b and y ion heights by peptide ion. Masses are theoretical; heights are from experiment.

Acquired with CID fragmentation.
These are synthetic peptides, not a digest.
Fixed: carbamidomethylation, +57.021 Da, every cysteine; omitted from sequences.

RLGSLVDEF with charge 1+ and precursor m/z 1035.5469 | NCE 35
527.330[2.0%] b_5
626.398[5.0%] b_6
741.425[100.0%] b_7
870.468[15.0%] b_8

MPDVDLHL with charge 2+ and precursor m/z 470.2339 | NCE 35
229.101[3.0%] b_2
269.161[3.0%] y_2
344.127[2.0%] b_3
382.245[21.0%] y_3
404.714[100.0%] y_7++
443.196[2.0%] b_4
497.272[5.0%] y_4
558.223[19.0%] b_5
596.340[4.0%] y_5
671.307[3.0%] b_6
711.367[17.0%] y_6
808.420[38.0%] y_7

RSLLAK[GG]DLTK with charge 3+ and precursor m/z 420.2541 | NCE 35
147.113[15.0%] y_1
235.658[3.0%] b_4++
244.140[4.0%] b_2
248.160[35.0%] y_2
271.176[4.0%] b_5++
357.224[59.0%] b_3
359.708[50.0%] y_5++
361.245[21.0%] y_3
392.245[20.0%] b_6++
395.227[91.0%] y_6++
449.759[21.0%] b_7++
451.769[12.0%] y_7++
470.309[100.0%] b_4
476.271[61.0%] y_4
506.301[28.0%] b_8++
508.311[5.0%] y_8++
541.346[72.0%] b_5
556.825[56.0%] b_9++
718.409[31.0%] y_5
783.484[3.0%] b_6
789.446[21.0%] y_6
898.510[2.0%] b_7

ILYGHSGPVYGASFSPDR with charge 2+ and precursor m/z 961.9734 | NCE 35
290.146[3.0%] y_2
387.199[12.0%] y_3
390.239[3.0%] b_3
447.260[2.0%] b_4
474.231[12.0%] y_4
500.230[4.0%] y_9++
544.282[3.0%] b_10++
549.764[1.0%] y_10++
572.793[4.0%] b_11++
584.319[21.0%] b_5
598.291[6.0%] y_11++
608.311[1.0%] b_12++
621.299[10.0%] y_5
626.801[4.0%] y_12++
651.828[1.0%] b_13++
670.318[3.0%] y_13++
671.351[32.0%] b_6
708.331[18.0%] y_6
725.362[2.0%] b_14++
728.373[14.0%] b_7
738.847[29.0%] y_14++
767.358[31.0%] y_15++
768.878[2.0%] b_15++
779.368[18.0%] y_7
817.404[23.0%] b_16++
825.425[7.0%] b_8
836.390[47.0%] y_8
848.889[87.0%] y_16++
874.918[9.0%] b_17++
905.431[26.0%] y_17++
924.494[42.0%] b_9
999.453[40.0%] y_9
1087.557[18.0%] b_10
1098.521[4.0%] y_10
1144.579[7.0%] b_11
1195.574[49.0%] y_11
1215.616[16.0%] b_12
1252.596[100.0%] y_12
1302.648[6.0%] b_13
1339.628[95.0%] y_13
1449.716[6.0%] b_14
1476.687[8.0%] y_14
1533.708[9.0%] y_15
1536.748[9.0%] b_15
1633.801[3.0%] b_16
1696.771[2.0%] y_16
1748.828[19.0%] b_17

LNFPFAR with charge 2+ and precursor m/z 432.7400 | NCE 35
175.119[8.0%] y_1
228.134[64.0%] b_2
245.642[2.0%] y_4++
246.156[3.0%] y_2
319.176[16.0%] y_5++
375.203[56.0%] b_3
376.198[11.0%] y_6++
393.224[9.0%] y_3
472.255[1.0%] b_4
490.277[100.0%] y_4
619.324[1.0%] b_5
637.346[97.0%] y_5
690.361[2.0%] b_6
751.389[6.0%] y_6

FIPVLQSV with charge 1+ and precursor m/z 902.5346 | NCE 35
333.177[2.0%] y_3
446.261[5.0%] y_4
457.281[7.0%] b_4
570.365[14.0%] b_5
642.382[100.0%] y_6
698.424[26.0%] b_6
785.456[38.0%] b_7

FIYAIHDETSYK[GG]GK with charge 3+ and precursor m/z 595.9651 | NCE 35
261.160[5.0%] b_2
495.260[1.0%] b_4
609.336[1.0%] y_4
646.318[3.0%] y_10++
681.836[3.0%] y_11++
696.367[1.0%] y_5
763.368[100.0%] y_12++
819.910[2.0%] y_13++
820.391[1.0%] b_13++

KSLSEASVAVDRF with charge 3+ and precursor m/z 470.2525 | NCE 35
166.086[7.0%] y_1
268.645[8.0%] y_4++
304.164[15.0%] y_5++
322.187[2.0%] y_2
352.185[2.0%] b_7++
353.698[8.0%] y_6++
397.214[2.0%] y_7++
401.719[16.0%] b_8++
437.214[100.0%] y_3
486.772[21.0%] b_10++
536.283[54.0%] y_4
544.285[2.0%] b_11++
545.293[2.0%] b_5
607.320[40.0%] y_5
616.330[2.0%] b_6
622.336[27.0%] b_12++
703.362[9.0%] b_7
706.388[1.0%] y_6
802.430[18.0%] b_8
873.468[7.0%] b_9

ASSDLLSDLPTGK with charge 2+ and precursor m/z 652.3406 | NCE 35
204.134[2.0%] y_2
305.182[3.0%] y_3
315.676[2.0%] y_6++
361.135[5.0%] b_4
402.235[70.0%] y_4
474.219[18.0%] b_5
515.319[19.0%] y_5
573.306[6.0%] y_11++
587.304[37.0%] b_6
616.822[1.0%] y_12++
630.346[27.0%] y_6
674.336[6.0%] b_7
717.378[100.0%] y_7
789.362[14.0%] b_8
830.462[62.0%] y_8
902.447[51.0%] b_9
943.546[9.0%] y_9
999.499[2.0%] b_10
1058.573[4.0%] y_10
1100.547[4.0%] b_11
1145.605[5.0%] y_11
1157.568[2.0%] b_12

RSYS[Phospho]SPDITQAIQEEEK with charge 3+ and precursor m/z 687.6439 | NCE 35
276.155[9.0%] y_2
379.647[3.0%] b_6++
388.195[7.0%] y_6++
405.198[11.0%] y_3
407.204[4.0%] b_3
423.714[5.0%] y_7++
437.161[3.0%] b_7++
487.743[23.0%] y_8++
493.703[13.0%] b_8++
534.241[43.0%] y_4
538.267[33.0%] y_9++
544.226[31.0%] b_9++
574.202[4.0%] b_4
594.809[96.0%] y_10++
608.256[26.0%] b_10++
643.774[100.0%] b_11++
652.322[14.0%] y_11++
661.234[11.0%] b_5
662.299[83.0%] y_5
700.849[15.0%] y_12++
744.365[4.0%] y_13++
758.287[7.0%] b_6
764.346[14.0%] b_13++
775.383[74.0%] y_6
828.867[18.0%] b_14++
846.420[60.0%] y_7
873.314[21.0%] b_7
893.388[21.0%] b_15++
909.396[10.0%] y_15++
957.909[21.0%] b_16++
974.479[25.0%] y_8
986.398[38.0%] b_8
1075.527[9.0%] y_9
1087.446[5.0%] b_9
1215.504[3.0%] b_10
1286.541[5.0%] b_11

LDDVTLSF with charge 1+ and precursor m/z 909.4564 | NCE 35
344.145[4.0%] b_3
366.202[3.0%] y_3
443.214[8.0%] b_4
467.250[8.0%] y_4
544.261[12.0%] b_5
566.318[4.0%] y_5
657.345[86.0%] b_6
681.345[4.0%] y_6
744.377[100.0%] b_7
796.372[12.0%] y_7

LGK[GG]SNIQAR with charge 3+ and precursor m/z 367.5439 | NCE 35
171.113[3.0%] b_2
175.119[7.0%] y_1
187.611[5.0%] y_3++
244.153[14.0%] y_4++
246.156[31.0%] y_2
301.174[2.0%] y_5++
307.666[8.0%] b_5++
344.690[6.0%] y_6++
374.215[100.0%] y_3
413.251[5.0%] b_3
428.238[15.0%] b_7++
463.756[3.0%] b_8++
465.759[14.0%] y_7++
487.299[19.0%] y_4
494.270[52.0%] y_8++
500.283[3.0%] b_4
614.326[18.0%] b_5
727.410[3.0%] b_6

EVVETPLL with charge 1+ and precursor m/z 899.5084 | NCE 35
328.187[5.0%] b_3
342.239[46.0%] y_3
443.286[24.0%] y_4
457.229[7.0%] b_4
558.277[100.0%] b_5
572.329[11.0%] y_5
655.330[8.0%] b_6
671.397[11.0%] y_6
768.414[58.0%] b_7